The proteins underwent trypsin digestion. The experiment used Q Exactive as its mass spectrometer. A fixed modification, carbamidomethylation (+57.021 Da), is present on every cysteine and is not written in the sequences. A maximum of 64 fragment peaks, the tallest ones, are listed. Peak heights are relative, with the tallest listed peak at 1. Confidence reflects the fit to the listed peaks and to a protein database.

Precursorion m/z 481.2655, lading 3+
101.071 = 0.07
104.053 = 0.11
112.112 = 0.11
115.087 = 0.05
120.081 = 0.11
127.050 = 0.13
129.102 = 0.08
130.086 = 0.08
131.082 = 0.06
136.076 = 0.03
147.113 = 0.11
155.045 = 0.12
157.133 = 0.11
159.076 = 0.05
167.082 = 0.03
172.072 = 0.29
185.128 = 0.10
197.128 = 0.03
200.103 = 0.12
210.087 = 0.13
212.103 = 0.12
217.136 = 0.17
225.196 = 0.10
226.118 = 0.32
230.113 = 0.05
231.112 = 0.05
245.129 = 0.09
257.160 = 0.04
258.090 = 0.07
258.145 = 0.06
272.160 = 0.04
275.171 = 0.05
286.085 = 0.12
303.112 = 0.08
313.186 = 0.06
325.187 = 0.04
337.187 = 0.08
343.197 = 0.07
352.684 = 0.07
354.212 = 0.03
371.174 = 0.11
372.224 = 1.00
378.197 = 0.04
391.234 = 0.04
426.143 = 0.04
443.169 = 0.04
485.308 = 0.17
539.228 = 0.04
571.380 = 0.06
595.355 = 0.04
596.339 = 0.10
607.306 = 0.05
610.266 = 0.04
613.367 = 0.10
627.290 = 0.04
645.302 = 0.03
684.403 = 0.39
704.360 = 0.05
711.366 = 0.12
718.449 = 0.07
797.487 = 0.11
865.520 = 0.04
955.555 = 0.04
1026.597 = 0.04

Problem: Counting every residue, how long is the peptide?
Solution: Residues: 14.

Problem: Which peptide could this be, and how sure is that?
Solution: GNMIASALAQIPQK
Posterior probability: 99%

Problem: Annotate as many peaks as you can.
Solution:
101.071 → Imm-Q
104.053 → Imm-M
129.102 → y1-H2O
130.086 → y1-NH3
131.082 → int. AS-CO
147.113 → y1
155.045 → b2-NH3
157.133 → int. IA-CO
159.076 → int. AS
172.072 → b2
185.128 → int. IA
200.103 → int. AQ
212.103 → int. ASA-H2O
226.118 → int. PQ
230.113 → int. ASA
257.160 → y2-H2O
258.145 → y2-NH3
272.160 → int. IAS
275.171 → y2
286.085 → b3-NH3
303.112 → b3
313.186 → int. LAQ
343.197 → int. IASA
354.212 → y3-H2O
372.224 → y3
485.308 → y4
596.339 → y5-NH3
613.367 → y5
627.290 → b7-H2O
645.302 → b7
684.403 → y6
797.487 → y7
955.555 → y9
1026.597 → y10